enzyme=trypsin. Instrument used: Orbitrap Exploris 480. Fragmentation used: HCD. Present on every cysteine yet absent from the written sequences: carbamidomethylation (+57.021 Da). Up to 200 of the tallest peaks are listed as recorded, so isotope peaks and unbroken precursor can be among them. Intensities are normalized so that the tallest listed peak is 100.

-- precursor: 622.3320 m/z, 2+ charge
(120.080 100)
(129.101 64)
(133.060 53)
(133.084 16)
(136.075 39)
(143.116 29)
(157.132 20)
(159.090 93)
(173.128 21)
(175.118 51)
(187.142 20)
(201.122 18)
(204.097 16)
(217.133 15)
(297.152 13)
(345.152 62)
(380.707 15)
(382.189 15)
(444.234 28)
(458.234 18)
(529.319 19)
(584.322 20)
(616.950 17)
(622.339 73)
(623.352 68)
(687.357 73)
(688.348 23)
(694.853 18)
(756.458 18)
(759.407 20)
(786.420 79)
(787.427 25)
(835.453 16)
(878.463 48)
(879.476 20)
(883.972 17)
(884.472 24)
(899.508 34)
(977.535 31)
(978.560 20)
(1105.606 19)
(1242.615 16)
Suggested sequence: TGWLVGATPWR (0.99)
Mods: none
Molecular formula: C59H86N16O14
Monoisotopic mass: 1242.6509 Da
Error: -1.2 ppm
Observed mass: 1242.649 Da
Order taken from the database: T1-W3, G6-T8, P9-W10
Fragment matches: 175.12 = y1; 687.36 = y6; 899.51 = y8; 345.15 = b3; 458.23 = b4; 786.42 = b8; 159.09 = W immonium; 787.43 = b8 13C